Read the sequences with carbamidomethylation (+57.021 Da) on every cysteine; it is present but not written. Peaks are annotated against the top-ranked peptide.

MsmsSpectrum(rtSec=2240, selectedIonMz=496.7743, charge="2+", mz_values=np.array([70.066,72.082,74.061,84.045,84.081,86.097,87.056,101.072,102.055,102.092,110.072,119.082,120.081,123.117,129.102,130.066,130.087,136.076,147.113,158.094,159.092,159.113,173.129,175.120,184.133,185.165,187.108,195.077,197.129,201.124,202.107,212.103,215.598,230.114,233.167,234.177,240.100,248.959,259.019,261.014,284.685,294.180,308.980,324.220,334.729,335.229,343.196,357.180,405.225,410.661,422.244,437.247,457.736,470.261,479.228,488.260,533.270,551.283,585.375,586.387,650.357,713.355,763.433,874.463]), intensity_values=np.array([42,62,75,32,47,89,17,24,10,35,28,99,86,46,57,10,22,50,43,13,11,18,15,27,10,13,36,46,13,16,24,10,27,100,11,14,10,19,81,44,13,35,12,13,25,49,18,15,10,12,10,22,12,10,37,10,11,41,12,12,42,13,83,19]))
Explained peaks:
y1 147.113
y2 294.180
y3 422.244
y4 551.283
y5 650.357
y6 763.433
b2 230.114
b3 343.196
y1-H2O 129.102
y1-NH3 130.087
y4-H2O 533.270
y7-NH3 874.463
y7-H2O++ 437.247
b2-H2O 212.103
a1 74.061
parent-NH3++ 488.260
VEQ internal 357.180
QLVE internal 470.261
V immonium 72.082
E-H2O immonium 84.045
K-NH3 immonium 84.081
L/I immonium 86.097
Q immonium 101.072
E immonium 102.055
F immonium 120.081
Potential peptides:
1. TQLVEQFK [0.99]
Modifications: none
Precursor error: +0.2 ppm
Explained intensity: 49%
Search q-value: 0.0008
Source protein: SLIT-ROBO Rho GTPase-activating protein 3 (Srgap3, Q812A2)
Position in protein: 26-33
Order taken from the database: T1-Q2

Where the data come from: Sampled organism(s): Mus musculus. Proteolytic enzyme: trypsin. The instrument was Q Exactive HF, and the fragmentation method was HCD.